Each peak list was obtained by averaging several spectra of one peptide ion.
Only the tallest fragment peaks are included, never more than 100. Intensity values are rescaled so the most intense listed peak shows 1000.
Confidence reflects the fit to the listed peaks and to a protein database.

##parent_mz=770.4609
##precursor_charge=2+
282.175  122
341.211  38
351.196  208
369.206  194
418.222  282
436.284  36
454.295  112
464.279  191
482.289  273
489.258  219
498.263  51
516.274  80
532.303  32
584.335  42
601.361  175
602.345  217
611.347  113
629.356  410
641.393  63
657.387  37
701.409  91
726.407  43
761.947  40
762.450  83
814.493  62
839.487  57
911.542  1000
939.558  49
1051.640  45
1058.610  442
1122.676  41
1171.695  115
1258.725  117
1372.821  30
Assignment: PALSLFPLVIAPSSK
Confidence: high, 99%
Molecular formula: C74H122N16O19; Bond coverage: 9 of 14
Annotation: 282.175 is b3, 341.211 is a4, 351.196 is b4-18, 369.206 is b4, 418.222 is y4, 454.295 is a5, 464.279 is b5-18, 482.289 is b5, 489.258 is y5, 584.335 is y6-18, 601.361 is a6, 602.345 is y6, 611.347 is b6-18, 629.356 is b6, 701.409 is y7, 726.407 is b7, 761.947 is precursor-17^2, 814.493 is y8, 839.487 is b8, 911.542 is y9, 1051.640 is b10, 1058.610 is y10, 1122.676 is b11, 1171.695 is y11, 1258.725 is y12

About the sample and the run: Derived from Zea mays. Fragmentation by CID.